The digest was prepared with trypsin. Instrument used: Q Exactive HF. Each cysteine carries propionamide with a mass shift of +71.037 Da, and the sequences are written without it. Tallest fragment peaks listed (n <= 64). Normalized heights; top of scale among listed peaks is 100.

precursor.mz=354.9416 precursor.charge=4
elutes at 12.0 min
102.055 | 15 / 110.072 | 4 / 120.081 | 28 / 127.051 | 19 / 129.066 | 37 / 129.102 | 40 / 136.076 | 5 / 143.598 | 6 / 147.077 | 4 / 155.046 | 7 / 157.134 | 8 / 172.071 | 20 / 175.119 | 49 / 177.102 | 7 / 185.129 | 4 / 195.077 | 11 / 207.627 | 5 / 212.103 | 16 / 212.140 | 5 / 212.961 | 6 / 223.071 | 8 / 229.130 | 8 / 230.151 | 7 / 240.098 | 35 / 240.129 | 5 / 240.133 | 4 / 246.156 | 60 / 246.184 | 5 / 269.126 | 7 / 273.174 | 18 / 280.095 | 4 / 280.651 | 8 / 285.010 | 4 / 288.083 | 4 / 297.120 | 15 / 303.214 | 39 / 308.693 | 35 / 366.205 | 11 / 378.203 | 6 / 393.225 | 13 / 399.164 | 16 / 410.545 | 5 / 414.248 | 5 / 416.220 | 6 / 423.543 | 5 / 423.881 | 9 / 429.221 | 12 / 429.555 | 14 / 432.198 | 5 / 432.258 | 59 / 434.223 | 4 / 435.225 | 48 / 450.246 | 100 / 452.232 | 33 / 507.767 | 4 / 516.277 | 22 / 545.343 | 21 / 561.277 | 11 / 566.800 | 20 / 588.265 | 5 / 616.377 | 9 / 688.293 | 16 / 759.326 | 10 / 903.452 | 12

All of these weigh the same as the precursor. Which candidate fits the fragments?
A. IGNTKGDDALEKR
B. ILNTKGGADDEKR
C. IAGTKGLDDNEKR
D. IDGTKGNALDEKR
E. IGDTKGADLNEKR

Best fit: A
The b and y ions that match come to 15 for A, 4 for B, 5 for C, 5 for D and 5 for E.

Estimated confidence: 99%
Labelled peaks: 102.055 is imm. E | 143.598 is y2-17(2+) | 175.119 is y1 | 207.627 is y3-18(2+) | 273.174 is y4(2+) | 288.083 is internal GDD | 303.214 is y2 | 308.693 is y5(2+) | 366.205 is y6(2+) | 378.203 is y10(3+) | 414.248 is y3-18 | 416.220 is y11(3+) | 432.258 is y3 | 435.225 is y12(3+) | 452.232 is y8(2+) | 507.767 is y9-17(2+) | 516.277 is y9(2+) | 545.343 is y4 | 566.800 is y10(2+) | 616.377 is y5 | 903.452 is y8